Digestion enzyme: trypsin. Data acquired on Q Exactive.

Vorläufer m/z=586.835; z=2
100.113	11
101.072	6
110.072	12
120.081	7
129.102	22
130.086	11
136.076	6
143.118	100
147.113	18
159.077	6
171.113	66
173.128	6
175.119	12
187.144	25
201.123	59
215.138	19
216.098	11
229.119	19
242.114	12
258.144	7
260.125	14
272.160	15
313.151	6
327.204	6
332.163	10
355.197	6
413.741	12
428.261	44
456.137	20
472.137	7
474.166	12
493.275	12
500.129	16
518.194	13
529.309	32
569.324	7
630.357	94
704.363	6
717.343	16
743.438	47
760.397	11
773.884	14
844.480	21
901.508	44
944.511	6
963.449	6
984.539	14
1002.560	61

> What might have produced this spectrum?
* AVTGTLTTPVGR, 99%

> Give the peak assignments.
175.119 y1 +R, 428.261 y4 +PVG, 529.309 y5 +T, 630.357 y6 +T, 743.438 y7 +L, 844.480 y8 +T, 901.508 y9 +G, 1002.560 y10 +T, 171.113 b2 +AV, 272.160 b3 +T, 413.741 y8-H2O++, 984.539 y10-H2O, 143.118 a2, 159.077 TG internal, 173.128 VT-CO internal, 187.144 TL-CO internal, 201.123 VT internal, 215.138 TL internal, 242.114 TGT-H2O internal, 258.144 VTG internal, 260.125 TGT internal, 355.197 TPVG internal